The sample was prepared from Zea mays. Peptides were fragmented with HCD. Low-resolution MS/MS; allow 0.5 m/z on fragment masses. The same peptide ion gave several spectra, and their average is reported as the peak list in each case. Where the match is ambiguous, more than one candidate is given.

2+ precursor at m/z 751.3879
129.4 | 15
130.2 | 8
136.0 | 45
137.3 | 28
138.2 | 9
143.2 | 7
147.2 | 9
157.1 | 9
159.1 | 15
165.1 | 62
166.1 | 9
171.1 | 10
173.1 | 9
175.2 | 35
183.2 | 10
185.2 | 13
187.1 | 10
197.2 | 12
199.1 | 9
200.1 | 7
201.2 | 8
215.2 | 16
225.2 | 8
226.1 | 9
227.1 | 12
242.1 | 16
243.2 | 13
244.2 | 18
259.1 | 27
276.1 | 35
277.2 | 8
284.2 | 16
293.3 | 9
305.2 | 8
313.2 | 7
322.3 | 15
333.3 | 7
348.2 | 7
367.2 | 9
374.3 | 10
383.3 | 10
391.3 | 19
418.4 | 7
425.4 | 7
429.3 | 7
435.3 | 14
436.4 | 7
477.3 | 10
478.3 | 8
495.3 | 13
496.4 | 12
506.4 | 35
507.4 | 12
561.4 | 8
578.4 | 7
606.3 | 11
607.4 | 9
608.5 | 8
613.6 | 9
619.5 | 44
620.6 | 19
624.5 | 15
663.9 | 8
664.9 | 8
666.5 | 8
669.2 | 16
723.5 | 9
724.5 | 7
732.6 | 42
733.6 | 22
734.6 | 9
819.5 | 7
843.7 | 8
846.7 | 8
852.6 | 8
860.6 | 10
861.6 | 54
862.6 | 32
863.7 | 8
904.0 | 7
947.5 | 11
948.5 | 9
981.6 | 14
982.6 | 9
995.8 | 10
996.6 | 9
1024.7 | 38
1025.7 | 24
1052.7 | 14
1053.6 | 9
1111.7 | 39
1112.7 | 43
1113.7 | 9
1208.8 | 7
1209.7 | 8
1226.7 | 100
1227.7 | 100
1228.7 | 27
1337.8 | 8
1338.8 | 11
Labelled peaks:
y10+ 1226.7
y7+ 861.6
immonium Y 136.0
y5+ 619.5
y6+ 732.6
y9+ 1111.7
y8+ 1024.7
y1+ 175.2
b2+ 276.1
y4+ 506.4
y7+ isotope 862.6
b2-NH3+ 259.1
y8+ isotope 1025.7
y6+ isotope 733.6
y5+ isotope 620.6
b3+ 391.3
y2+ 322.3
y3+ 435.3
y4+ isotope 507.4
b3-NH3+ 374.3
y1-H2O+ 157.1
b4+ 478.3
y10-NH3+ 1209.7
y7-H2O+ 843.7
y11-NH3+ 1337.8
y3-NH3+ 418.4
y10-H2O+ 1208.8
Top candidate: FQDSYEIIALFR
Probability correct: 0.99
Other candidates: none
Modifications: none | Formula: C71H104N16O20 | Order taken from the database: F1-Q2